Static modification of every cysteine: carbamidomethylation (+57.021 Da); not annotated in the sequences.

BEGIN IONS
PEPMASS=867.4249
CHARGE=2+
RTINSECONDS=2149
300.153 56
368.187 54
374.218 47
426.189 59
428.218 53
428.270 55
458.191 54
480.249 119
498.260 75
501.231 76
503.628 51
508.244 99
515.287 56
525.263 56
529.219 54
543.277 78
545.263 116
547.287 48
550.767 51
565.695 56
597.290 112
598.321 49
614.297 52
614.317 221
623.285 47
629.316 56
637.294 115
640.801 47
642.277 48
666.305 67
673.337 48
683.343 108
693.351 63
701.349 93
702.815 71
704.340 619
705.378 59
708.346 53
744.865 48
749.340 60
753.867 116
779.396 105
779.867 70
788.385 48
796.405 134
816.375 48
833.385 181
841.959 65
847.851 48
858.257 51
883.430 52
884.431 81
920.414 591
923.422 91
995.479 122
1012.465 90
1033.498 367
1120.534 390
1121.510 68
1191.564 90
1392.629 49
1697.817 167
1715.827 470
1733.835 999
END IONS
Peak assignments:
* 704.340 = y6
* 833.385 = y7 +E
* 920.414 = y8 +S
* 1033.498 = y9 +L
* 1120.534 = y10 +S
* 1191.564 = y11 +A
* 1392.629 = y13 +SN
* 543.277 = b5
* 614.317 = b6 +A
* 701.349 = b7 +S
* 508.244 = y9-18^2+
* 744.865 = y14-17^2+
* 525.263 = b5-18
* 597.290 = b6-17
* 683.343 = b7-18
* 796.405 = b8-18
* 884.431 = b9-17
* 1733.835 = precursor
Putative IDs:
1. IDLSNASLSEPDM[Oxidation]LGR	good
PTMs: oxidation on M13 | Chemical formula: C71H120N20O28S | Monoisotopic mass: 1732.8302 Da | Explained intensity: 55% | Source protein: site-specific DNA-methyltransferase (adenine-specific) (hsdM, Q578W4) | Species: Brucella abortus | Precursor neutral mass: 1732.835 Da | Residues the ladder does not order: I1-L3, S4-N5, P11-R16

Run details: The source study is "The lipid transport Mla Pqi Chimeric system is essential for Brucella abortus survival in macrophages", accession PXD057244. Species sampled: Brucella abortus. Conditions of this sample: material: cell lysate; extract: Strep-tag affinity pull-down of MpcA (MagStrep XT beads). Proteolysis was carried out with trypsin. Tandem mass spectra were obtained on timsTOF Pro.